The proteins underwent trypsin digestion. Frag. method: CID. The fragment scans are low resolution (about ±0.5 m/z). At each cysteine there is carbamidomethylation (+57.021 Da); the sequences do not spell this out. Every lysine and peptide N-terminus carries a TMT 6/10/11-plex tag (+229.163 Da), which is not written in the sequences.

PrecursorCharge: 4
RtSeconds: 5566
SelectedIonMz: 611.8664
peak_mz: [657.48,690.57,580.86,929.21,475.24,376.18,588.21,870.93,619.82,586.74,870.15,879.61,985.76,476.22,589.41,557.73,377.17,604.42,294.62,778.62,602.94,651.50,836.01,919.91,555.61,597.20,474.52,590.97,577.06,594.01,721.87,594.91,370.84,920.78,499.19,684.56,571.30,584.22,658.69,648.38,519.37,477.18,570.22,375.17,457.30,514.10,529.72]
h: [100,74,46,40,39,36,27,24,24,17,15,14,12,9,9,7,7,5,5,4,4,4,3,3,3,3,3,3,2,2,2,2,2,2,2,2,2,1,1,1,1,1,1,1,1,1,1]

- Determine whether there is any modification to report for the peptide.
  No reportable modification.

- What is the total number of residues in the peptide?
  17 residues.

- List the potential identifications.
  FHLLVANRDFIDSVLVK
Reliability: almost certain

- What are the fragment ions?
  y3^2 at 294.62; y1 at 376.18; y10^3 at 474.52; y2 at 475.24; y2 isotope at 476.22; b12^3 at 557.73; b13^3 at 586.74; y3 at 588.21; y3 isotope at 589.41; b8^2 at 590.97; b14^3 at 619.82; b15^3 at 657.48; b16^3 at 690.57; b11^2 at 778.62; b12^2 at 836.01; b13-NH3^2 or b13-H2O^2 at 870.93; b13^2 at 879.61; b14-H2O^2 at 919.91; b14^2 at 929.21; b15^2 at 985.76

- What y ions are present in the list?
  y1, y2, y3 and y10.

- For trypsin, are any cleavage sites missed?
  Count: 1. Location: after R8.